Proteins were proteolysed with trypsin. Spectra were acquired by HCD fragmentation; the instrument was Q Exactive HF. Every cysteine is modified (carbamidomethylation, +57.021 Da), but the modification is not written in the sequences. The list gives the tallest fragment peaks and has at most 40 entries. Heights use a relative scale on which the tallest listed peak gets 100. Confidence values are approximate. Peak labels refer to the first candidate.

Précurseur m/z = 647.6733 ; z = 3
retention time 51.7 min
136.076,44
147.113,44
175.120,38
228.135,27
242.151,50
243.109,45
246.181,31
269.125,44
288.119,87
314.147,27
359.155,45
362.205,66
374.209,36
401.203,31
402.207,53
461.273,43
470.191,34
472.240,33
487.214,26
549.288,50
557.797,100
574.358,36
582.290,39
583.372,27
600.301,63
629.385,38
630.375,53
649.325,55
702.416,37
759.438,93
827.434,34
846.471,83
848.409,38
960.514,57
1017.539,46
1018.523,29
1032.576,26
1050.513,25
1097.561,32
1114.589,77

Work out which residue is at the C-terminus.
Lysine, K.

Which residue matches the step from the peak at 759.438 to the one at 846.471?
The gap equals 87.033 and corresponds to serine (S), which has a residue mass of 87.032.

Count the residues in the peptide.
20 residues.

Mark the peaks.
147.113 y1
362.205 y3
461.273 y4
574.358 y5
702.416 y7
759.438 y8
846.471 y9
960.514 y10
1017.539 y11
1114.589 y12
557.797 y12^2
242.151 b2
600.301 b6
827.434 b8
1097.561 y12-17
549.288 y12-17^2
582.290 b6-18
228.135 int IN
269.125 int NPG
288.119 int TDA
359.155 int TDAA

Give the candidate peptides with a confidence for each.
{"IQTDAAINPGNSGGALVNTK": 0.99}

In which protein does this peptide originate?
Probable periplasmic serine endoprotease DegP-like (htrA, D8DWJ3), residues 221 to 240.

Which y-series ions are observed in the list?
y1, y3, y4, y5, y7, y8, y9, y10, y11 and y12.

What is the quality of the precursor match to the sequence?
Theoretical m/z 647.6727; mass error +0.9 ppm.

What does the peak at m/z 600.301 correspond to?
The ion at m/z 600.301 is b6, corresponding to the first 6 residues (IQTDAA), charge 1+.